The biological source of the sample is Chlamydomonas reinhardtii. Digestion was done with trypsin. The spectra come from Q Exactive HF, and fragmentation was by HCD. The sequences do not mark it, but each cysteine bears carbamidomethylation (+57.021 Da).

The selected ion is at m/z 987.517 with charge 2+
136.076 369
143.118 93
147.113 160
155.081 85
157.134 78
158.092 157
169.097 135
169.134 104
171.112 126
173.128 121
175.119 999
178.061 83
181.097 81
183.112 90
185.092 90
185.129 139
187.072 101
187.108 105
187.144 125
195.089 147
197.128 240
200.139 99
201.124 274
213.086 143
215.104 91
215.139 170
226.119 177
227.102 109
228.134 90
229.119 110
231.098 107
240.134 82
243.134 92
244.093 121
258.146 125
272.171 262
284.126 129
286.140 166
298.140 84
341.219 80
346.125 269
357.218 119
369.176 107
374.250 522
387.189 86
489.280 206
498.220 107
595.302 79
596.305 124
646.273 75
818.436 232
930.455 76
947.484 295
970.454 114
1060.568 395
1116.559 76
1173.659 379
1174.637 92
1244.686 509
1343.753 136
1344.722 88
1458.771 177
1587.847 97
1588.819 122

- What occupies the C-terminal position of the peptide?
  It is arginine (R).

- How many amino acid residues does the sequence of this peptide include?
  Residue count: 18.

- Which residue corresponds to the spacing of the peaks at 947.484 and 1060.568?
  The gap is 113.084, which matches leucine or isoleucine (L/I), residue mass 113.084.

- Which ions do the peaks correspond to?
  * 175.12 = y1+
* 374.25 = y3+
* 1244.69 = y11+
* 1060.57 = y9+
* 1173.66 = y10+
* 947.48 = y8+
* 201.12 = SL internal
* 346.13 = TED internal
* 197.13 = IT-H2O internal
* 818.44 = y7+
* 489.28 = y4+
* 1458.77 = y13+
* 215.14 = IT internal
* 286.14 = b3+
* 158.09 = y1-NH3+
* 213.09 = TE-H2O internal
* 185.13 = AL internal
* 1343.75 = y12+
* 171.11 = VA internal
* 187.14 = IT-CO internal
* 258.15 = a3+
* 173.13 = SL-CO internal
* 357.22 = y3-NH3+
* 229.12 = DI internal
* 231.10 = TE internal
* 369.18 = b4-H2O+
* 498.22 = b5-H2O+
* 187.11 = DV-CO internal
* 187.07 = DA internal
* 200.14 = AK internal
* 1587.85 = y14+
* 143.12 = VA-CO internal
* 243.13 = IE internal
* 215.10 = DV internal
* 183.11 = SL-H2O internal
* 387.19 = b4+
* 157.13 = AL-CO internal
* 930.46 = y8-NH3+

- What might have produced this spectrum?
  GDITEDVALIESLEDAKR
Reliability: 99%
Next best: none

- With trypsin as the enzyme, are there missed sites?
  Yes, 1; the enzyme did not cut after K17.